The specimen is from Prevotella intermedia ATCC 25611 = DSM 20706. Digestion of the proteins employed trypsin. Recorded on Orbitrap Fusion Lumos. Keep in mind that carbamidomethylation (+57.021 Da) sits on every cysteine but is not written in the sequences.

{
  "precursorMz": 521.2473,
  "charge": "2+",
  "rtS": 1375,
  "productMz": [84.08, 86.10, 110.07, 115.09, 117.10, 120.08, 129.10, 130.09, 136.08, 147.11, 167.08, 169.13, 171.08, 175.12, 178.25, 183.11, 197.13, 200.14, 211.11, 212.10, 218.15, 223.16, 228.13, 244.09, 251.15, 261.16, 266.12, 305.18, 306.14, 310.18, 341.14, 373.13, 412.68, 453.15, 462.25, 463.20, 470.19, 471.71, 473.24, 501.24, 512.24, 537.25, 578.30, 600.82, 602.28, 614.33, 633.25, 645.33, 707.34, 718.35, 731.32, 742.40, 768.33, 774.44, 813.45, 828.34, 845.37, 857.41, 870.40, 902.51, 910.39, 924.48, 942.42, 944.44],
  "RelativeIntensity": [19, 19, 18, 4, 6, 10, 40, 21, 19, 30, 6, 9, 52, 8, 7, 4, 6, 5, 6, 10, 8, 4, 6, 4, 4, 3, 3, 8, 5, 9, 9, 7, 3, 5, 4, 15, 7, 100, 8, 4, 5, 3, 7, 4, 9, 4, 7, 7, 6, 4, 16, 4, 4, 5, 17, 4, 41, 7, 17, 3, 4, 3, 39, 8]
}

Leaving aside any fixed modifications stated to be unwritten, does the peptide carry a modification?
No reportable modification.

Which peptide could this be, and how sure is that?
VPNEEYYK (prob. 99%)

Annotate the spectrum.
imm K-NH3	84.08
y1-H2O	129.10
y1-NH3	130.09
imm Y	136.08
y1	147.11
a2	169.13
b2	197.13
PN internal	212.10
NE internal	244.09
y2	310.18
PNE internal	341.14
NEE internal	373.13
y7-NH3 2+	463.20
PNEE internal	470.19
y7 2+	471.71
y3	473.24
p-H2O 2+	512.24
y4	602.28
PNEEY internal	633.25
y5	731.32
y6-NH3	828.34
y6	845.37
y7	942.42

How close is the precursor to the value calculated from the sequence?
Calc. m/z 521.2480, error -1.4 ppm.

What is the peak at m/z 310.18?
The peak at m/z 310.18 comes from y2, that is, the last 2 residues (YK), charge 1+.

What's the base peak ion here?
m/z 471.71 corresponds to y7 2+, i.e. the last 7 residues (PNEEYYK), charge 2+.

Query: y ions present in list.
y1, y2, y3, y4, y5, y6 and y7.